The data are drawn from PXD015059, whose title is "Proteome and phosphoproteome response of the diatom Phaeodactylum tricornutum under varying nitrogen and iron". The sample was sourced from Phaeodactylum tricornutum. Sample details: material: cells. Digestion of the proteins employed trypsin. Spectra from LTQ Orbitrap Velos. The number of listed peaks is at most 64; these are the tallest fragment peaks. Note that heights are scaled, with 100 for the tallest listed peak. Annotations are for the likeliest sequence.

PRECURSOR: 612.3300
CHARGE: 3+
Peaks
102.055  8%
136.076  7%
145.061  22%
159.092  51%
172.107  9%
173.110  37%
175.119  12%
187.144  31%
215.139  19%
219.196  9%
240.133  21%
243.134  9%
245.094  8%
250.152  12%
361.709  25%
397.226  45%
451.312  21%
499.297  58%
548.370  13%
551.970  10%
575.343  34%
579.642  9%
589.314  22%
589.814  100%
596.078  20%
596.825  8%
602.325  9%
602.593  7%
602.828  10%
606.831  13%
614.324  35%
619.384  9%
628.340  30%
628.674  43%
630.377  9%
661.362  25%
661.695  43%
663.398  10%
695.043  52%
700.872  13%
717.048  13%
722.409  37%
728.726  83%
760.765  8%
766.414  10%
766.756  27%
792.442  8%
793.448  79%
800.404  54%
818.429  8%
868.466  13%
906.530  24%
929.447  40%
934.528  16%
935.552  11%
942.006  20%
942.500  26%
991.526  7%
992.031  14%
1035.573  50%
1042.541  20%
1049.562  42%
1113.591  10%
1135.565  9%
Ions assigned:
  175.119 y1
  499.297 y4
  250.152 y4^2
  614.324 y5
  800.404 y6
  929.447 y7
  1042.541 y8
  575.343 b4
  722.409 b5
  793.448 b6
  906.530 b7
  1035.573 b8
  102.055 immonium E
  159.092 immonium W
Sequence: (+304.21)-GGGVFALEWDPINR
Confidence: very high, 99%
Modifications: an iTRAQ 8-plex tag on the N-terminus
Calculated mass: 1833.9680 Da
Intensity explained: 33%
Cleavages seen: 8 of 13
Organism: Phaeodactylum tricornutum
Observed mass: 1833.968 Da